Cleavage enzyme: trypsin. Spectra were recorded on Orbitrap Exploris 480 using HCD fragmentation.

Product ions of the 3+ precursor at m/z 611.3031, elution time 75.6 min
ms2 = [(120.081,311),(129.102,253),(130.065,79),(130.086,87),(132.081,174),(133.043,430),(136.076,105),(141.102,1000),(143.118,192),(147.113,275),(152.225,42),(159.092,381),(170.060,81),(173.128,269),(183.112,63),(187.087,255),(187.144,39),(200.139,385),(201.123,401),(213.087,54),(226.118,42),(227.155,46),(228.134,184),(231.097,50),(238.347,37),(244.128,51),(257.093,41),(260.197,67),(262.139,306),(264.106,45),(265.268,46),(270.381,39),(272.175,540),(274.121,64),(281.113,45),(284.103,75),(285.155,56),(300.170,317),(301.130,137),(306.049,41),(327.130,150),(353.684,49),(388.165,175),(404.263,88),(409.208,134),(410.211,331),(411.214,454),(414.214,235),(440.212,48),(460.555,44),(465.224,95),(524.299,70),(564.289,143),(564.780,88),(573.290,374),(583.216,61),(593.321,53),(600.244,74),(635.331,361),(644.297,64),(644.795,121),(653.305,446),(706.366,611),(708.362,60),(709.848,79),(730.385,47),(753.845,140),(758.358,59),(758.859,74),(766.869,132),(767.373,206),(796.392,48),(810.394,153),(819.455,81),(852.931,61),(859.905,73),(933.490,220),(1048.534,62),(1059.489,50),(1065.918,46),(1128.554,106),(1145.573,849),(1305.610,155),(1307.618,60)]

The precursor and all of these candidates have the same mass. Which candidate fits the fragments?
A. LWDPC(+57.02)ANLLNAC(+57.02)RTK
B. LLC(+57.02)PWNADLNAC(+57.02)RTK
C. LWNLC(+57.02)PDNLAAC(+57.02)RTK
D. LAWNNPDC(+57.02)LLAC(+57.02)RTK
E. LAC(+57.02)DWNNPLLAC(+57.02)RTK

C, i.e. LWNLC(+57.02)PDNLAAC(+57.02)RTK.

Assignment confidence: almost certain, 99%
Annotation: y1-H2O (129.102); y1-NH3 (130.086); immonium C(cam) (133.043); y1 (147.113); immonium W (159.092); internal-NL-CO (200.139); internal-PD (213.087); internal-NL (228.134); a2 (272.175); internal-LC(+57.02) (274.121); b2 (300.170); internal-WN (301.130); internal-PDN (327.130); y6(2+) (353.684); internal-NLC(+57.02) (388.165); y3 (404.263); b3 (414.214); internal-PDNL (440.212); y4 (564.289); y10-NH3(2+) (564.780); y10(2+) (573.290); y5 (635.331); y11-H2O(2+) (644.297); y11-NH3(2+) (644.795); y11(2+) (653.305); y6 (706.366); y12(2+) (709.848); y13-NH3(2+) (758.358); y13-NH3(2+) iso1 (758.859); y13(2+) (766.869); y13(2+) iso1 (767.373); y7 (819.455); y14(2+) (859.905); y8 (933.490); y9 (1048.534); y10-NH3 (1128.554); y10 (1145.573); y11 (1305.610)